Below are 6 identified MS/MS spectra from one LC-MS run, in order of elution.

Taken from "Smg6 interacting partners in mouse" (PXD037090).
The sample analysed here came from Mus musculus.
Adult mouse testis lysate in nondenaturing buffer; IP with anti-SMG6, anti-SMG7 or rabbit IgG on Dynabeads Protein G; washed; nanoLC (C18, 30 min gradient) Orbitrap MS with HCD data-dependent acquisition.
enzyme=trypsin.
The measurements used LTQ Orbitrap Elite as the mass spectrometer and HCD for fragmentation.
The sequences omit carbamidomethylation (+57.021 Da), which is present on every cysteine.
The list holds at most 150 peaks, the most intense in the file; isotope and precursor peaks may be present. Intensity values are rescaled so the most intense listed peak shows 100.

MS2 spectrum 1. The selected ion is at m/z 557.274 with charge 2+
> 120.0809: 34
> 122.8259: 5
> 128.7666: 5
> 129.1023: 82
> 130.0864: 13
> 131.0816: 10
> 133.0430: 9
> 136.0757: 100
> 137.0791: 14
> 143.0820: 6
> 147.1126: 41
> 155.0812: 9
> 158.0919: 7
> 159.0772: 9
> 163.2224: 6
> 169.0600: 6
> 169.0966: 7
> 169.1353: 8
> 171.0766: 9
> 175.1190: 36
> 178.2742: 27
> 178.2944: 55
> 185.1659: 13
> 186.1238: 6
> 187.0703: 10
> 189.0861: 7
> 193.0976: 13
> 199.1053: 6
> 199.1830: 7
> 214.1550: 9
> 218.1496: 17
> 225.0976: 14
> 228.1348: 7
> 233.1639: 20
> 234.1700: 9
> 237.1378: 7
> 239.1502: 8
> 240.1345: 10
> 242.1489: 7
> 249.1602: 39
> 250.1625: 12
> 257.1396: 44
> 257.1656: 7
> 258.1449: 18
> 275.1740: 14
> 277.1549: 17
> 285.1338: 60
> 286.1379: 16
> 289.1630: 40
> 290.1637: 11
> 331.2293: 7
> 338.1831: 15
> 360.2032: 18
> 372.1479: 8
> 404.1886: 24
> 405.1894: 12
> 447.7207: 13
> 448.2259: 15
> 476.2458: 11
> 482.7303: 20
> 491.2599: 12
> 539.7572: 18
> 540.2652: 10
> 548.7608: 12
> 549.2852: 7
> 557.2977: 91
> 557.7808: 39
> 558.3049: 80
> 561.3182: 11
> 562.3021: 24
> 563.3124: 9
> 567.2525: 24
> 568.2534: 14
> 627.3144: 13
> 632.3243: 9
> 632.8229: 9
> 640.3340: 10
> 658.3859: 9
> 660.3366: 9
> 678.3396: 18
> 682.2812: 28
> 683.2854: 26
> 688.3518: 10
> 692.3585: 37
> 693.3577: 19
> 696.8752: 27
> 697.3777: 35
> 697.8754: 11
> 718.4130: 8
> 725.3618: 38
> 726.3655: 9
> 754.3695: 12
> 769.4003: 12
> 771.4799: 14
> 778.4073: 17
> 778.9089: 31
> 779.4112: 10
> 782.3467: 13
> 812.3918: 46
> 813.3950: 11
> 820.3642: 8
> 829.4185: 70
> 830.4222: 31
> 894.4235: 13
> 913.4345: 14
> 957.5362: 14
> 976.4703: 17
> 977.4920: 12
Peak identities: 175.1190 (y1), 561.3182 (y4), 692.3585 (y5), 829.4185 (y6), 285.1338 (b2), 158.0919 (y1-NH3), 812.3918 (y6-NH3), 257.1396 (a2), 548.7608 (precursor-NH3^2+), 120.0809 (immonium F), 133.0430 (immonium C(cam)), 258.1449 (a2 iso1), 286.1379 (b2 iso1), 693.3577 (y5 iso1), 813.3950 (y6-NH3 iso1), 830.4222 (y6 iso1)
Peptide: HFHMICIR 0.99
Bonds covered: 4 of 7
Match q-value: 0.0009
Protein: MRG/MORF4L-binding protein (Mrgbp, Q9DAT2)
Location: 54-61
Observed mass: 1112.533 Da
Residues whose order the peaks leave open: H1-F2, I5-I7
Looks chimeric with: IFQKGESPVDYDGGR (3+), giving 289.1630 (y3), 404.1886 (y4), 567.2525 (y5), 682.2812 (y6)

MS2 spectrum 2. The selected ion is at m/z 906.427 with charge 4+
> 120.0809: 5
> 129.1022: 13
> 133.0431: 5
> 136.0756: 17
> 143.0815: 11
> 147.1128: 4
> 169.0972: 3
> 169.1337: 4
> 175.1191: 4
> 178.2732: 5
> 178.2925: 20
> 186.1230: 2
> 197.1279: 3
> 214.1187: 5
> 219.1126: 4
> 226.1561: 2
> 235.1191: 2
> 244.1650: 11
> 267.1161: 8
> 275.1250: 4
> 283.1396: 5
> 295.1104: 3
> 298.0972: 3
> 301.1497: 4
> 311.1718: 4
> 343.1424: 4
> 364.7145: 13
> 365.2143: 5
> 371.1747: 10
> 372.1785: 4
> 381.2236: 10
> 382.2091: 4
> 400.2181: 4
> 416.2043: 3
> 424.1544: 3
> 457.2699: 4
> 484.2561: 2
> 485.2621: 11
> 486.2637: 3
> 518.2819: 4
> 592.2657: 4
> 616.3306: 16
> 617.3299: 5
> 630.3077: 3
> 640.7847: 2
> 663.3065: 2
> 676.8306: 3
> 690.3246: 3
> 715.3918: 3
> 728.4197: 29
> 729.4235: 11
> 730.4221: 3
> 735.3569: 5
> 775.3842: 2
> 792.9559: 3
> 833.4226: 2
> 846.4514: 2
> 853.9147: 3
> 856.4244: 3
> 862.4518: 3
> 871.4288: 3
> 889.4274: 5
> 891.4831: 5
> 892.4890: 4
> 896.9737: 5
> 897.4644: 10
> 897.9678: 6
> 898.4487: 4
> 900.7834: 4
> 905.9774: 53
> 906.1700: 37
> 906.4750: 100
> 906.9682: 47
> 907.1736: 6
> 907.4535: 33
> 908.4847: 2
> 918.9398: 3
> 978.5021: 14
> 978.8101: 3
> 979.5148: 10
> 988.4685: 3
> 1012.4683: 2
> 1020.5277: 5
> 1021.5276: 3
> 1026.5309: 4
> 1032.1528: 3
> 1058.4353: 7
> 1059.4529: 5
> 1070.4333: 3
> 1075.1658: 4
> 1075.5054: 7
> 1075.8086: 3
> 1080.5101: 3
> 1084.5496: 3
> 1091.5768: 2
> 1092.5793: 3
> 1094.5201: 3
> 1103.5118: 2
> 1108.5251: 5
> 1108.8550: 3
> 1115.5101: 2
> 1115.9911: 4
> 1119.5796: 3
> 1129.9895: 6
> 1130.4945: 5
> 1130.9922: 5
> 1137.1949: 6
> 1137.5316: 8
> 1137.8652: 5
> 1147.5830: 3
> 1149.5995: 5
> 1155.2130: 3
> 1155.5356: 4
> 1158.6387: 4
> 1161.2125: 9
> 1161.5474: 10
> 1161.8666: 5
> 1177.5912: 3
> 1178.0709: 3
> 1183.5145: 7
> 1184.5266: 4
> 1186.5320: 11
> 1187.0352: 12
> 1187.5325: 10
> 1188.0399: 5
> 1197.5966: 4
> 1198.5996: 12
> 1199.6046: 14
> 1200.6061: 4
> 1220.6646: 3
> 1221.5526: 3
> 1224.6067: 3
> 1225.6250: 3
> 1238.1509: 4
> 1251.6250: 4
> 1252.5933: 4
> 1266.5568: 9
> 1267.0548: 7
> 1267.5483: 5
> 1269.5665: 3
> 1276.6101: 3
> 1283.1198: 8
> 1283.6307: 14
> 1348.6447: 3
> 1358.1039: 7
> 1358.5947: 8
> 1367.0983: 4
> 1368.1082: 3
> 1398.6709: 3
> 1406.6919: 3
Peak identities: 147.1128 (y1), 244.1650 (y2), 381.2236 (y3), 518.2819 (y4), 728.4197 (y6), 364.7145 (y6^2+), 891.4831 (y7), 978.5021 (y8), 1251.6250 (y10), 1026.5309 (y17^2+), 1119.5796 (y19^2+), 1283.1198 (y22^2+), 1075.1658 (y27^3+), 1137.1949 (y29^3+), 143.0815 (b2), 214.1187 (b3), 301.1497 (b4), 400.2181 (b5), 1058.4353 (b10), 1129.9895 (b21^2+), 1186.5320 (b22^2+), 1266.5568 (b23^2+), 129.1022 (y1-H2O), 226.1561 (y2-H2O), 283.1396 (b4-H2O), 382.2091 (b5-H2O), 1358.1039 (b25-NH3^2+), 186.1230 (a3), 372.1785 (internal HHP), 485.2621 (internal PLHH), 120.0809 (immonium F), 133.0431 (immonium C(cam)), 136.0756 (immonium Y), 365.2143 (y6^2+ iso1), 486.2637 (internal PLHH iso1), 729.4235 (y6 iso1), 730.4221 (y6 iso2), 892.4890 (y7 iso1), 1075.5054 (y27^3+ iso1), 1130.4945 (b21^2+ iso1), 1130.9922 (b21^2+ iso2), 1137.5316 (y29^3+ iso1), 1137.8652 (y29^3+ iso2), 1187.0352 (b22^2+ iso1), 1187.5325 (b22^2+ iso2), 1188.0399 (b22^2+ iso3), 1267.0548 (b23^2+ iso1), 1267.5483 (b23^2+ iso2), 1283.6307 (y22^2+ iso1), 1358.5947 (b25-NH3^2+ iso1)
Peptide: AAASVMCHTEPDDADDFVRGLICISYPLHHPK 0.99
Bonds covered: 17 of 31
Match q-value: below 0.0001
Protein: Testis-expressed protein 30 (Tex30, Q3TUU5)
Location: 107-138
Observed mass: 3621.679 Da
Residues whose order the peaks leave open: M6-E10, P11-D13, A14-D15, D16-L21, P27-L28
Looks chimeric with: YMELSDGHHIPVLGFGTFVPGEVSK (3+), giving 295.1104 (b2), 424.1544 (b3), 616.3306 (y6), 715.3918 (y7), 1020.5277 (y10), 1070.4333 (b9), 1183.5145 (b10)

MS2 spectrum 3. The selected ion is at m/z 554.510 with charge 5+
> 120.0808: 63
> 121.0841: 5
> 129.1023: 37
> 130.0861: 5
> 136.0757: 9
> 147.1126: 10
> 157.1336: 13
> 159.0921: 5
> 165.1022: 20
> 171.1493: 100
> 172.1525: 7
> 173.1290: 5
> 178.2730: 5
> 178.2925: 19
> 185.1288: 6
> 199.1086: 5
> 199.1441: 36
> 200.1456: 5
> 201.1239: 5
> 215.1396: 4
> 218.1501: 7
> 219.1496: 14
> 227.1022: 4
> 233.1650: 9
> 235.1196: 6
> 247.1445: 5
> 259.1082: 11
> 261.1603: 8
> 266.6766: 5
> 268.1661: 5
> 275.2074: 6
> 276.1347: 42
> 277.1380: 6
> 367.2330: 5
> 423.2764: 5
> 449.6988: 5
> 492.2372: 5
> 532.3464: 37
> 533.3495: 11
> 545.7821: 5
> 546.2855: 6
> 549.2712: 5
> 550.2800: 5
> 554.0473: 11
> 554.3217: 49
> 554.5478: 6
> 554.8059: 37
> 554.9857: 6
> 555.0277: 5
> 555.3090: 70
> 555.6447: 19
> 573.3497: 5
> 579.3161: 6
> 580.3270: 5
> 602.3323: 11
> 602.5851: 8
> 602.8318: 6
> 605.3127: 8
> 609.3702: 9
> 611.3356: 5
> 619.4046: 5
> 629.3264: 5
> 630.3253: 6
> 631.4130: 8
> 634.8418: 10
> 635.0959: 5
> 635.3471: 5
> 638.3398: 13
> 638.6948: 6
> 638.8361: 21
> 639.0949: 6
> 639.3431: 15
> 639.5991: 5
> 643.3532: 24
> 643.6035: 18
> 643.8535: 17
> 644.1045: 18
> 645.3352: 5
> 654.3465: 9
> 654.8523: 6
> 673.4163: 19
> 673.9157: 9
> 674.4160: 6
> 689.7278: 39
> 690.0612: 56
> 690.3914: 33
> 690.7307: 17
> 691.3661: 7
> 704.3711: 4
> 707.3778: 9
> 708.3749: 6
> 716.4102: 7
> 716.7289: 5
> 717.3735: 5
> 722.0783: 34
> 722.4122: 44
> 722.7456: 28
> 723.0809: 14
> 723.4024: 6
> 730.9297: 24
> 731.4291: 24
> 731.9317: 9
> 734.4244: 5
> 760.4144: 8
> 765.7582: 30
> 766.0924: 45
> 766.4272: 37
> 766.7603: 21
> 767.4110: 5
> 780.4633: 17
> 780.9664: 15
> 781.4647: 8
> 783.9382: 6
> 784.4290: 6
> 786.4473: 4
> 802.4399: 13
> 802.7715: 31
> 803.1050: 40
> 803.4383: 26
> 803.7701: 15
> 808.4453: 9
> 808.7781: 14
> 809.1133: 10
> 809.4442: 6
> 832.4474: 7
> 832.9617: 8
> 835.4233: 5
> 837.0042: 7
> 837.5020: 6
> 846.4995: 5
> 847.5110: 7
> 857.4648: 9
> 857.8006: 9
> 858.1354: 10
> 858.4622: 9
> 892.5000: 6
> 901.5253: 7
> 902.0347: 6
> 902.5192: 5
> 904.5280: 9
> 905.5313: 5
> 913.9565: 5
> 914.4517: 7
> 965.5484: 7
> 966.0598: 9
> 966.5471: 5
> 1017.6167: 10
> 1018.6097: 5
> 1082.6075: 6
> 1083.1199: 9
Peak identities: 147.1126 (y1), 275.2074 (y2), 532.3464 (y5), 266.6766 (y5^2+), 631.4130 (y6), 904.5280 (y8), 1017.6167 (y9), 673.4163 (y12^2+), 730.9297 (y13^2+), 780.4633 (y14^2+), 837.0042 (y15^2+), 901.5253 (y16^2+), 965.5484 (y17^2+), 689.7278 (y18^3+), 1082.6075 (y19^2+), 722.0783 (y19^3+), 765.7582 (y20^3+), 808.4453 (y21^3+), 857.4648 (y22^3+), 199.1441 (b2), 605.3127 (b5), 129.1023 (y1-H2O), 130.0861 (y1-NH3), 171.1493 (a2), 173.1290 (internal SL-CO), 201.1239 (internal SL), 219.1496 (internal VF-CO), 235.1196 (internal PH), 247.1445 (internal VF), 276.1347 (internal FQ), 704.3711 (internal PHQEIV), 120.0808 (immonium F), 121.0841 (immonium F iso1), 172.1525 (a2 iso1), 200.1456 (b2 iso1), 277.1380 (internal FQ iso1), 533.3495 (y5 iso1), 673.9157 (y12^2+ iso1), 674.4160 (y12^2+ iso2), 690.0612 (y18^3+ iso1), 690.3914 (y18^3+ iso2), 690.7307 (y18^3+ iso3), 722.4122 (y19^3+ iso1), 722.7456 (y19^3+ iso2), 723.0809 (y19^3+ iso3), 731.4291 (y13^2+ iso1), 731.9317 (y13^2+ iso2), 766.0924 (y20^3+ iso1), 766.4272 (y20^3+ iso2), 766.7603 (y20^3+ iso3), 780.9664 (y14^2+ iso1), 781.4647 (y14^2+ iso2), 808.7781 (y21^3+ iso1), 809.1133 (y21^3+ iso2), 809.4442 (y21^3+ iso3), 837.5020 (y15^2+ iso1), 857.8006 (y22^3+ iso1), 858.1354 (y22^3+ iso2), 858.4622 (y22^3+ iso3), 902.0347 (y16^2+ iso1), 905.5313 (y8 iso1)
Peptide: VVFQMPHQEIVDSLKLCLVGSLKK 0.99
Bonds covered: 17 of 23
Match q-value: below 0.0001
Protein: Piwi-like protein 2 (Piwil2, Q8CDG1)
Location: 773-796
Observed mass: 2767.514 Da
Residues whose order the peaks leave open: S13-K15, C17-L18, G20-L22

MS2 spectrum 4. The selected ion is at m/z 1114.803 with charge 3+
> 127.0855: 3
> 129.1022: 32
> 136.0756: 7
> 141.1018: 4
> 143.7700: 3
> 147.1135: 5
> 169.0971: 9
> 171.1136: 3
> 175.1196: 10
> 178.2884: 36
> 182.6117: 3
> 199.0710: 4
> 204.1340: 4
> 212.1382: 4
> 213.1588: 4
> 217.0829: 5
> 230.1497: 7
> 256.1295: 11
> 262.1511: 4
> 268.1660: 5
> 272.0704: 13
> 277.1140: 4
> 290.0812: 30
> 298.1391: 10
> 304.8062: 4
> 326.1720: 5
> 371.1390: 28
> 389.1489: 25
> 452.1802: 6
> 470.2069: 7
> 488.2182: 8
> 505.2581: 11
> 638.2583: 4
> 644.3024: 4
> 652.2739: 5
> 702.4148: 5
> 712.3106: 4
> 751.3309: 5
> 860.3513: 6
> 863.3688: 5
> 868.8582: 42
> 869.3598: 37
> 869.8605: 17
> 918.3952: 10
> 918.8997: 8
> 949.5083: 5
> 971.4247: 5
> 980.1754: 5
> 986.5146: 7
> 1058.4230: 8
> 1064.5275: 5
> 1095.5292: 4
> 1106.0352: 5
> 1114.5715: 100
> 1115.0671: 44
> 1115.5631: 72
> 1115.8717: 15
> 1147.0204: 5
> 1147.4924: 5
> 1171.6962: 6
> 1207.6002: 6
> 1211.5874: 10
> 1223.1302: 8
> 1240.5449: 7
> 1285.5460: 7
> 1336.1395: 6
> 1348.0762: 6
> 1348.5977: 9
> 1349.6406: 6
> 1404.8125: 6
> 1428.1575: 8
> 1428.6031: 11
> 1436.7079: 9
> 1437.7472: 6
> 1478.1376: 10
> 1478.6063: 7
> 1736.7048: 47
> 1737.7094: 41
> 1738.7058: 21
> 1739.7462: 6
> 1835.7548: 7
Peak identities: 175.1196 (y1), 505.2581 (y4), 751.3309 (y6), 1058.4230 (y8), 1285.5460 (y10), 1736.7048 (y14), 868.8582 (y14^2+), 1835.7548 (y15), 918.3952 (y15^2+), 1147.0204 (y20^2+), 1348.0762 (y24^2+), 290.0812 (b2), 389.1489 (b3), 488.2182 (b4), 860.3513 (y14-NH3^2+), 272.0704 (b2-H2O), 371.1390 (b3-H2O), 470.2069 (b4-H2O), 171.1136 (internal AV), 199.0710 (internal SE-H2O), 213.1588 (internal LV), 217.0829 (internal SE), 869.3598 (y14^2+ iso1), 869.8605 (y14^2+ iso2), 918.8997 (y15^2+ iso1), 1737.7094 (y14 iso1), 1738.7058 (y14 iso2)
Peptide: ECVVCSEGEAMAALVPCGHNLFCMDCAVR 0.90
Bonds covered: 12 of 28
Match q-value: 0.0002
Protein: RNA-binding protein MEX3D (Mex3d, Q3UE17)
Location: 591-619
Observed mass: 3341.387 Da
Residues whose order the peaks leave open: E1-C2, S6-E9, A10-L14, P16-H19, N20-L21, F22-C23, M24-D25, C26-V28

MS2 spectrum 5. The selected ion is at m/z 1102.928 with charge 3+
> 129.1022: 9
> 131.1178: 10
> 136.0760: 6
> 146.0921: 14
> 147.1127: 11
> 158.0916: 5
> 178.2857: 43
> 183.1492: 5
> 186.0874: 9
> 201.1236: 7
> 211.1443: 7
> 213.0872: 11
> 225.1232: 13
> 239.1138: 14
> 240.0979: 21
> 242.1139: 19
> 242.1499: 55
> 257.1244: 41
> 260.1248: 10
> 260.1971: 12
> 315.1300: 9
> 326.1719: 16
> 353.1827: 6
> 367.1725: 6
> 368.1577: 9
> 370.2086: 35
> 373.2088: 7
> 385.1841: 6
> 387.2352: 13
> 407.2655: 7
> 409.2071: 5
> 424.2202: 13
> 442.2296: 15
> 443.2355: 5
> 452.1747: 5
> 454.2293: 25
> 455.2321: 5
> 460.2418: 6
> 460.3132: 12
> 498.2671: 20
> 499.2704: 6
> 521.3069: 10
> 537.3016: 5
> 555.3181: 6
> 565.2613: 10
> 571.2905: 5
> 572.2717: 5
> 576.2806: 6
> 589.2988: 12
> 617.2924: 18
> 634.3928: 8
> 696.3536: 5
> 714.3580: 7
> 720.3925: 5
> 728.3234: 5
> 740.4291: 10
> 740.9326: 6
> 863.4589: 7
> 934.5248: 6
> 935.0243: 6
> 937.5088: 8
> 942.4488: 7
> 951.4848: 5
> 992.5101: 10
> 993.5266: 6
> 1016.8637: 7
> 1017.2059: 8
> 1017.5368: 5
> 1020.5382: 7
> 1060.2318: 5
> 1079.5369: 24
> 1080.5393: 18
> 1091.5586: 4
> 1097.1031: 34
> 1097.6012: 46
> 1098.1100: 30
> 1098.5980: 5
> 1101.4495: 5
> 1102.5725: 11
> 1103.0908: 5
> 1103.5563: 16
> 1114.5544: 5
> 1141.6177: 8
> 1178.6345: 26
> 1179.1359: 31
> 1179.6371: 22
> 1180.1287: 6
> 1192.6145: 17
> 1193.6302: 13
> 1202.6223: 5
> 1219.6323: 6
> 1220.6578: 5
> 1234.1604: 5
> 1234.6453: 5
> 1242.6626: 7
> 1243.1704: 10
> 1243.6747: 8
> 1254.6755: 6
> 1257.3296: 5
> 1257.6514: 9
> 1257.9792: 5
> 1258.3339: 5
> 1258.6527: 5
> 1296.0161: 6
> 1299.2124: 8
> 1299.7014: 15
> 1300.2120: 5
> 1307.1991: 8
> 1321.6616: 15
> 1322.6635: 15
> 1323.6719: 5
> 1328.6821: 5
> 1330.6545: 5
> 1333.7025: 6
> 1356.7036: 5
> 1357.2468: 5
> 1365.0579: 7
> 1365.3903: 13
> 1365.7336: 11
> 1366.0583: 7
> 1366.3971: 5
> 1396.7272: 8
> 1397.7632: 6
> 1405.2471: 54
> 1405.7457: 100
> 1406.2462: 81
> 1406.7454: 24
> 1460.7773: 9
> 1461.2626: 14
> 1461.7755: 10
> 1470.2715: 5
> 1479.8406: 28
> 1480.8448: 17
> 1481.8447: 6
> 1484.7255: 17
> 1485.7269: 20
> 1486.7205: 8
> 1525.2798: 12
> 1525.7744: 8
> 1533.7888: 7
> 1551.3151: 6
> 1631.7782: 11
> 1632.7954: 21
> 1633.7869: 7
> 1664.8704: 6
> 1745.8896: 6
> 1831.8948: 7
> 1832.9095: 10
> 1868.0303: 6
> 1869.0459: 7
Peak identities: 147.1127 (y1), 260.1971 (y2), 460.3132 (y4), 1141.6177 (y9), 1479.8406 (y12), 740.4291 (y12^2+), 1868.0303 (y16), 934.5248 (y16^2+), 1097.1031 (y19^2+), 1178.6345 (y20^2+), 1242.6626 (y21^2+), 1299.2124 (y22^2+), 1405.2471 (y24^2+), 242.1499 (b2), 370.2086 (b3), 498.2671 (b4), 951.4848 (b8), 1114.5544 (b9), 129.1022 (y1-H2O), 1234.1604 (y21-NH3^2+), 1396.7272 (y24-NH3^2+), 1460.7773 (y25-NH3^2+), 225.1232 (b2-NH3), 353.1827 (b3-NH3), 326.1719 (internal PDL), 385.1841 (internal QQQ), 424.2202 (internal FYI), 454.2293 (internal QPDL), 617.2924 (internal PDLQY), 136.0760 (immonium Y), 455.2321 (internal QPDL iso1), 499.2704 (b4 iso1), 740.9326 (y12^2+ iso1), 935.0243 (y16^2+ iso1), 1097.6012 (y19^2+ iso1), 1098.1100 (y19^2+ iso2), 1179.1359 (y20^2+ iso1), 1179.6371 (y20^2+ iso2), 1180.1287 (y20^2+ iso3), 1243.1704 (y21^2+ iso1), 1243.6747 (y21^2+ iso2), 1405.7457 (y24^2+ iso1), 1406.2462 (y24^2+ iso2), 1406.7454 (y24^2+ iso3), 1480.8448 (y12 iso1), 1481.8447 (y12 iso2), 1869.0459 (y16 iso1)
Peptide: IQQQPDLQYPLDSSTLPKLEEFYISLIK 0.90
Bonds covered: 13 of 27
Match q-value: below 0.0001
Protein: Tudor domain-containing protein 5 (Tdrd5, Q5VCS6)
Location: 880-907
Observed mass: 3305.762 Da
Residues whose order the peaks leave open: I1-Q2, P5-D6, P10-D12, S13-L16, P17-L19, E20-I24, S25-L26

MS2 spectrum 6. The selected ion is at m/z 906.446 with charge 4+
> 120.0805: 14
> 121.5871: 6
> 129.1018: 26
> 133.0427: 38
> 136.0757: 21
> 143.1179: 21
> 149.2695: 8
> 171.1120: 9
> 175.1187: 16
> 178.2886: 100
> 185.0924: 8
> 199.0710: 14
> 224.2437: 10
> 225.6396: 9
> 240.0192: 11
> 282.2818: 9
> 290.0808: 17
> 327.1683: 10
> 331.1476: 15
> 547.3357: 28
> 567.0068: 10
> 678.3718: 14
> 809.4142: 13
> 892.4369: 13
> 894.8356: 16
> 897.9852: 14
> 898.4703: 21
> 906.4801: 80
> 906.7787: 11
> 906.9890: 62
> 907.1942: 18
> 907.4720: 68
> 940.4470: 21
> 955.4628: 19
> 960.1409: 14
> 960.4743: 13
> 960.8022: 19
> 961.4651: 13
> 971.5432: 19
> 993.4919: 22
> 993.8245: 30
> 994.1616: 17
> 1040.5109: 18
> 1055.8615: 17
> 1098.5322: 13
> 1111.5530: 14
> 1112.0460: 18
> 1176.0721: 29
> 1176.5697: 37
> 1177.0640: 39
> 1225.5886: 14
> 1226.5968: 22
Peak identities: 175.1187 (y1), 547.3357 (y4), 678.3718 (y5), 809.4142 (y6), 940.4470 (y7), 1111.5530 (y18^2+), 1176.0721 (y19^2+), 1225.5886 (y20^2+), 960.1409 (y24^3+), 171.1120 (b2), 331.1476 (b3), 143.1179 (a2), 120.0805 (immonium F), 133.0427 (immonium C(cam)), 136.0757 (immonium Y), 960.4743 (y24^3+ iso1), 960.8022 (y24^3+ iso2), 1112.0460 (y18^2+ iso1), 1176.5697 (y19^2+ iso1), 1177.0640 (y19^2+ iso2)
Peptide: GLCESVVEADLVEALEKFGTICYVMMMPFKR 0.90
Bonds covered: 11 of 30
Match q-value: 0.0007
Protein: Heterogeneous nuclear ribonucleoprotein L-like (Hnrnpll, Q921F4)
Location: 131-161
Observed mass: 3621.755 Da
Residues whose order the peaks leave open: G1-L2, E4-V7, E8-L11, A14-V24, P28-K30